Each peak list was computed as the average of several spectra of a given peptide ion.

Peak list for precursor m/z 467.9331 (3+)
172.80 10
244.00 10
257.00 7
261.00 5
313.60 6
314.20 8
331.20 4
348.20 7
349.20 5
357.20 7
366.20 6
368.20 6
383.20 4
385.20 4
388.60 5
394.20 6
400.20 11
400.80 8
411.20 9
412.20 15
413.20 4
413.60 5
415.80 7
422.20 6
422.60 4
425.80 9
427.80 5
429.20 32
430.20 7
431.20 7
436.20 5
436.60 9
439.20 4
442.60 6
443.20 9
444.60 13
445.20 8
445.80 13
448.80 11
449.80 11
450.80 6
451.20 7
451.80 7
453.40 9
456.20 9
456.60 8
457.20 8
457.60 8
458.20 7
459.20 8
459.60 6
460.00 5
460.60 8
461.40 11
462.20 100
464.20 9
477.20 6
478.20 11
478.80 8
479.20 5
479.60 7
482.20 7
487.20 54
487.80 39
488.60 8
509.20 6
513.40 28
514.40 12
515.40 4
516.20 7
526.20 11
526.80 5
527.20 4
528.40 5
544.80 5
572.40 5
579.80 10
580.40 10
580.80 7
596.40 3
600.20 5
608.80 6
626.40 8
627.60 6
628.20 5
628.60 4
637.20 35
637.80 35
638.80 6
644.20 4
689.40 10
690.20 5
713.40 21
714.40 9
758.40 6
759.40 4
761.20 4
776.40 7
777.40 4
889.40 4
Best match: KGQDPYSILRPK 99%
Calculated monoisotopic mass: 1400.7776 Da; Share of listed intensity explained: 45%; Cleavages seen: 10 of 11
What each peak is:
y_2	244.00
b_3	314.20
y_3	400.20
b_4-H2O	411.20
b_4-NH3	412.20
b_4-NH3 13C	413.20
b_4	429.20
b_4 13C	430.20
b_8++	445.20
p-H2O+++	462.20
y_8-H2O++	478.20
y_8++	487.20
b_5-NH3	509.20
y_4	513.40
y_4 13C	514.40
b_5	526.20
y_9++	544.80
b_10++	579.80
y_10++	608.80
y_5	626.40
y_11++	637.20
b_6	689.40
y_6	713.40
y_6 13C	714.40
b_7	776.40
b_7 13C	777.40
b_8	889.40

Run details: Species sampled: Danio rerio. Fragmented by CID. Fragment m/z values are accurate only to about 0.5.